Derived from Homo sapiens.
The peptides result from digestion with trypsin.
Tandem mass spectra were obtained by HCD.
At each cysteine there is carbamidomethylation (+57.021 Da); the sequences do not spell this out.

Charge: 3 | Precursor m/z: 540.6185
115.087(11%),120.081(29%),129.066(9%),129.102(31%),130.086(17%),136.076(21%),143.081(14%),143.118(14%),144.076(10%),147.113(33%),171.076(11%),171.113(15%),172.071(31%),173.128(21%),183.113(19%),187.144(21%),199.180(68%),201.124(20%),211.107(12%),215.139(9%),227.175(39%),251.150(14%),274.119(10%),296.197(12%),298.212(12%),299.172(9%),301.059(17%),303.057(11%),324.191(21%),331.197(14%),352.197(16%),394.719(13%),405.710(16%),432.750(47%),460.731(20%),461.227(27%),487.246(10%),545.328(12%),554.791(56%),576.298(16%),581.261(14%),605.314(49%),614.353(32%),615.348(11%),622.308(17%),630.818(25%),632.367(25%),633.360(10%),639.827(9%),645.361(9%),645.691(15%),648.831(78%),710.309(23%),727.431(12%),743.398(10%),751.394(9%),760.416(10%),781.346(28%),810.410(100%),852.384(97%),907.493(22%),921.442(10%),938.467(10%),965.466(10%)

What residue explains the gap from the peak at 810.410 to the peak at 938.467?
That is a gap of 128.057, so it matches glutamine (Q) (residue mass 128.059).

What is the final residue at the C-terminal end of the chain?
Lysine, i.e. K.

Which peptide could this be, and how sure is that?
[Gln->pyro-Glu]-QVISTGIQPHGETAAK (99%)

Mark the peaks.
ion	m/z
y1-H2O	129.102
y1-NH3	130.086
y1	147.113
a2	183.113
y2-NH3	201.124
b2	211.107
a3	296.197
internal-GIQ	299.172
b3	324.191
y8++	405.710
y9-H2O++	460.731
y9-NH3++	461.227
y11++	554.791
y6	576.298
y12++	605.314
y13-H2O++	639.827
y13++	648.831
y8	810.410
b9	907.493
y9-NH3	921.442
y9	938.467